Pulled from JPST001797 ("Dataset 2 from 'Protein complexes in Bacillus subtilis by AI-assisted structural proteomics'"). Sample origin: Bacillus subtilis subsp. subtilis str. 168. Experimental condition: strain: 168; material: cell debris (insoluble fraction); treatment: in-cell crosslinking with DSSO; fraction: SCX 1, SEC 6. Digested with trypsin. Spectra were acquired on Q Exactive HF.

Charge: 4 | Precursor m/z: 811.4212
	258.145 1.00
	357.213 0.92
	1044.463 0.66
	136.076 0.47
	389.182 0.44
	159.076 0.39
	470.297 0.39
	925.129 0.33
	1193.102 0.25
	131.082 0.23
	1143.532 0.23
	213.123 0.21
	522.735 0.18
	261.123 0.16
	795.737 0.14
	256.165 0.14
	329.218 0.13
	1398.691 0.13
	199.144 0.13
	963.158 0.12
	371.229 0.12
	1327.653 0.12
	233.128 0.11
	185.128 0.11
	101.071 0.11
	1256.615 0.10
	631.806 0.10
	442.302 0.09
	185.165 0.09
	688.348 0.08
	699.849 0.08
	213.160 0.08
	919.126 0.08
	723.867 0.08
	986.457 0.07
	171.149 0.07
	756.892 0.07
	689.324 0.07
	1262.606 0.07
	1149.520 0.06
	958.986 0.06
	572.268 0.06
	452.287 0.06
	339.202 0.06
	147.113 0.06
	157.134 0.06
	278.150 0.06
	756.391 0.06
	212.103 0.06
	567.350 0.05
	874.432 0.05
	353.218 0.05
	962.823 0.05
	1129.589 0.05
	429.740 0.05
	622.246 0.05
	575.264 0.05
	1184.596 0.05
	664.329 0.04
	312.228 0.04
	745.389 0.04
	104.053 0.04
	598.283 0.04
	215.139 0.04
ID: SAVVIPYQPNGTVEYLIAAIVPEEHEFEK (secure, 99%)
PTMs: none; Elemental formula: C150H228N34O46; Calculated monoisotopic mass: 3241.6547 Da; Share of listed intensity explained: 86%; Source protein: D-alanine--D-alanyl carrier protein ligase (dltA, P39581); Location: 425-453; Protein's organism: Bacillus subtilis
Assignments:
- b(3), 258.15
- b(4), 357.21
- y(8), 1044.46
- Y immonium, 136.08
- int(PYQ), 389.18
- b(2), 159.08
- b(5), 470.30
- y(24)^3+, 925.13
- y(21)^2+, 1193.10
- a(2), 131.08
- y(9), 1143.53
- y(8)^2+, 522.74
- int(PY), 261.12
- y(21)^3+, 795.74
- int(IAA), 256.17
- a(4), 329.22
- y(12), 1398.69
- int(VV), 199.14
- y(25)^3+ 13C, 963.16
- y(11), 1327.65
- int(PY-CO), 233.13
- int(IA), 185.13
- Q immonium, 101.07
- y(10), 1256.62
- a(5), 442.30
- int(VI-CO), 185.17
- y(12)^2+, 699.85
- int(VI), 213.16
- int(VV-CO), 171.15
- y(13)^2+ 13C, 756.89
- y(5), 689.32
- y(16)^2+, 958.99
- y(9)^2+, 572.27
- b(5)-H2O, 452.29
- b(4)-H2O, 339.20
- y(1), 147.11
- int(IA-CO), 157.13
- y(13)^2+, 756.39
- int(PN), 212.10
- b(6), 567.35
- y(25)^3+, 962.82
- int(PEEHE), 622.25
- y(21)-NH3^2+, 1184.60
- y(11)^2+, 664.33
- int(VVI), 312.23
- int(PNGTVE), 598.28